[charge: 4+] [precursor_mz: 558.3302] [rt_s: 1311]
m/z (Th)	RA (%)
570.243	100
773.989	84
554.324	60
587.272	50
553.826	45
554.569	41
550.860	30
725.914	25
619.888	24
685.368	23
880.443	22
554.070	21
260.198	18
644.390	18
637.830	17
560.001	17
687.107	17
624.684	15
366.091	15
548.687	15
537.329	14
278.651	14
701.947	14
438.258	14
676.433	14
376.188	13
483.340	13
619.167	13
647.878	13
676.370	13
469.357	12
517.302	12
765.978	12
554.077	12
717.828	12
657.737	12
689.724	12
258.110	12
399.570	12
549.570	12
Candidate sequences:
* QMRNGPPVIHSGIKDLKVLK: probable, 90%
Mods: none
Error: +6.1 ppm
Bond coverage: 8 of 19
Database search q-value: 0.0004
Stretches of unproven order: Q1-M2, R3-G5, P7-V8, I9-H10, S11-G12, I13-K17, L19-K20
Labelled peaks:
| m/z | ion |
|---|---|
| 260.198 | y2 |
| 548.687 | y15(3+) |
| 550.860 | y10(2+) |
| 553.826 | precursor-H2O(4+) |
| 554.070 | precursor-NH3(4+) |
| 554.077 | precursor-H2O(4+) M+1 |
| 570.243 | b5-NH3 |
| 587.272 | b5 |
| 624.684 | b17(3+) |
| 637.830 | b12(2+) |
| 657.737 | y18(3+) |
| 685.368 | b13-H2O(2+) |
| 773.989 | y14(2+) |
| 880.443 | b8 |

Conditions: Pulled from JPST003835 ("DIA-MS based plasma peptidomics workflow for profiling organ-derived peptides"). Sampled organism(s): Mus musculus. Sample details: material: liver; extract: endogenous peptide extract. Note that the peptides were measured with no protease digestion. For these measurements the instrument was timsTOF HT.